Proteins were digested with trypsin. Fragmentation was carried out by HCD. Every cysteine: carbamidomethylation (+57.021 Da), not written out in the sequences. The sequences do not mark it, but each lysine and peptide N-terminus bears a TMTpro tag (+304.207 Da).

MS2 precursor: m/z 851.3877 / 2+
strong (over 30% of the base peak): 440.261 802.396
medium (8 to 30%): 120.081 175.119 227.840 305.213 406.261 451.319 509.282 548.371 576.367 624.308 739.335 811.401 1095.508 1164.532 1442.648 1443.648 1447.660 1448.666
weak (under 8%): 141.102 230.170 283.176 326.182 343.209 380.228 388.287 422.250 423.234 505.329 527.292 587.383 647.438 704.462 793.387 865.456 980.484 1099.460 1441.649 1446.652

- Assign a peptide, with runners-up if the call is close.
  TVASSDDDS[+79.9663]PPAR
Confidence: 0.99
Runners-up: nothing close

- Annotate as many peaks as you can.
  {"175.12": "y1", "305.21": "tag ion", "326.18": "y3-NH3", "343.21": "y3", "406.26": "b1", "422.25": "y4-H2O", "423.23": "y4-NH3", "440.26": "y4", "505.33": "b2", "509.28": "y5-H3PO4", "548.37": "a3", "576.37": "b3", "624.31": "y6-H3PO4", "739.34": "y7-H3PO4", "802.40": "precursor-H3PO4 2+", "865.46": "b6", "980.48": "b7", "1095.51": "b8", "1099.46": "y11-H3PO4", "1164.53": "b9-H3PO4"}